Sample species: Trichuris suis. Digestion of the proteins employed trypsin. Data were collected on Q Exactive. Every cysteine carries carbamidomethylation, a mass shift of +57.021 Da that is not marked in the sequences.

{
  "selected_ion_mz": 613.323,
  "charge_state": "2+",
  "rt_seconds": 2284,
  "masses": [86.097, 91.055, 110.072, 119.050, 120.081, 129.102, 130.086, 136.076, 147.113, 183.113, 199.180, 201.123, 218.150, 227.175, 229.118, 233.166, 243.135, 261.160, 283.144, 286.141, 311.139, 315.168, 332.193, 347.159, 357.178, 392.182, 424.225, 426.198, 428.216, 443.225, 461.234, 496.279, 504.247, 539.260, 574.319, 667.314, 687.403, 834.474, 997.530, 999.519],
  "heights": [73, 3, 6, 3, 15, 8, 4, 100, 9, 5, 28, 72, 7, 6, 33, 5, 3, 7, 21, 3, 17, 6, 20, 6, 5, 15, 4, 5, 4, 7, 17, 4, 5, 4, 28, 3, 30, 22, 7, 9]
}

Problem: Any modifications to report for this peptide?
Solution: No, there is none to report.

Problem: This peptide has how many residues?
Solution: 10 residues in total.

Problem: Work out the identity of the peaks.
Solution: y_1 at 147.113, y_2 at 218.150, y_3 at 332.193, y_4 at 461.234, y_5 at 574.319, y_6 at 687.403, y_7 at 834.474, y_8 at 997.530, b_2 at 229.118, b_3 at 392.182, y_1-H2O at 129.102, y_1-NH3 at 130.086, y_3-NH3 at 315.168, y_4-H2O at 443.225, a_2 at 201.123, internal II-CO at 199.180, internal II at 227.175, internal FI-CO at 233.166, internal IE at 243.135, internal FI at 261.160, internal YF-CO at 283.144, internal YF at 311.139, internal IEN at 357.178, internal LYF at 424.225, internal IENA at 428.216, L/I immonium at 86.097, F immonium at 120.081, Y immonium at 136.076

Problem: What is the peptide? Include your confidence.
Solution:
1) DLYFIIENAK (very strong, 99%)

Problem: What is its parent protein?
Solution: Uncharacterized protein (M513_06715, A0A085NKC8), residues 18 to 27.